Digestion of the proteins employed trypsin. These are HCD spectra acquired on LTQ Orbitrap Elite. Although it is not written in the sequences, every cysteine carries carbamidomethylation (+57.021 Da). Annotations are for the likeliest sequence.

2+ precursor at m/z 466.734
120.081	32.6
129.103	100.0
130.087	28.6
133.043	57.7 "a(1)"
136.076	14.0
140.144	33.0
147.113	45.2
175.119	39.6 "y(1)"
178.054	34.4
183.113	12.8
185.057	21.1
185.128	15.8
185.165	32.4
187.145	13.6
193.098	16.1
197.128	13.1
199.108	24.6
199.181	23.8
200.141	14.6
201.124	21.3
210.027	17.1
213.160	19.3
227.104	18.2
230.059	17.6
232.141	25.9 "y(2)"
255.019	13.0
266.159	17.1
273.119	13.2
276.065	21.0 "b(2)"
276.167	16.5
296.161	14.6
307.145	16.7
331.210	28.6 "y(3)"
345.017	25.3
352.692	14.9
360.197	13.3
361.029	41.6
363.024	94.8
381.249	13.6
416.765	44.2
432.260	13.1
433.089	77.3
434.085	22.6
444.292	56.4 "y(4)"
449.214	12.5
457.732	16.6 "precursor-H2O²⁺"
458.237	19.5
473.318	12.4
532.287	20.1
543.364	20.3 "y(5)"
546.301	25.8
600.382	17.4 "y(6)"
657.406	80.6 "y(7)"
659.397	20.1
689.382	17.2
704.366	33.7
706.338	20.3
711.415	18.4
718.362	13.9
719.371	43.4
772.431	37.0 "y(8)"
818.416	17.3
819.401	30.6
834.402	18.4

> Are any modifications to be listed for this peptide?
No modifications to list.

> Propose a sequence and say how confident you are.
CDGGVIVGR
Confidence: 99%

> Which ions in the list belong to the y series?
y1, y2, y3, y4, y5, y6, y7 and y8.

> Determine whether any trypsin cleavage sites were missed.
No, none.

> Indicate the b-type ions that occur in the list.
b2.